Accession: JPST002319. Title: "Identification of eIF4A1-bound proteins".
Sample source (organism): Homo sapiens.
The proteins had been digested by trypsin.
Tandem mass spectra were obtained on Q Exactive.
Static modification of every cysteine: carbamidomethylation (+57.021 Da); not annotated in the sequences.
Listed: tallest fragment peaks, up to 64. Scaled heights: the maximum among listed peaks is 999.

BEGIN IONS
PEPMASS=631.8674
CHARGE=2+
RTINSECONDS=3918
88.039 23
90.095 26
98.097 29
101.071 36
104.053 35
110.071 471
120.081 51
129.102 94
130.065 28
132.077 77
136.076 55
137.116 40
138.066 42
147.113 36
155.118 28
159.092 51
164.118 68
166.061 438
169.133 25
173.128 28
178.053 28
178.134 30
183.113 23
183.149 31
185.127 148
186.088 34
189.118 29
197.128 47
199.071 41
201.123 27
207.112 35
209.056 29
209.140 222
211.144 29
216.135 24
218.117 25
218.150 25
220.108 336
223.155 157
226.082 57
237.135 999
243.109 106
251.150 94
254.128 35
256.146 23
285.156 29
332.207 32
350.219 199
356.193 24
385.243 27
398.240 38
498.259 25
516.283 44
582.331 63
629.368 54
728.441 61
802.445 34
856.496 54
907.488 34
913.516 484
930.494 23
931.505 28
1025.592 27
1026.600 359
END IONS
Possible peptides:
1. VHIGQVIMSIR[Label:13C(6)15N(4)]	99%
PTMs: a heavy SILAC label on R11 | Calculated monoisotopic mass: 1261.7204 Da | Precursor mass error: -0.1 ppm | Matched intensity: 62% | Bonds covered: 9 of 10 | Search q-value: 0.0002 | Measured neutral mass: 1261.720 Da | Residues whose order the peaks leave open: S9-I10
Fragment annotation: imm(Q) 101.071 | imm(M) 104.053 | imm(H) 110.071 | int. SI-CO 173.128 | int. SI-H2O 183.113 | y1+ 185.127 | int. GQ 186.088 | int. SI 201.123 | a2+ 209.140 | int. HI-CO 223.155 | b2+ 237.135 | int. HI 251.150 | int. GQV 285.156 | b3-H2O+ 332.207 | b3+ 350.219 | y3+ 385.243 | int. IGQV 398.240 | y4+ 516.283 | y10++ 582.331 | y5+ 629.368 | y6+ 728.441 | y7+ 856.496 | y8+ 913.516 | y9+ 1026.600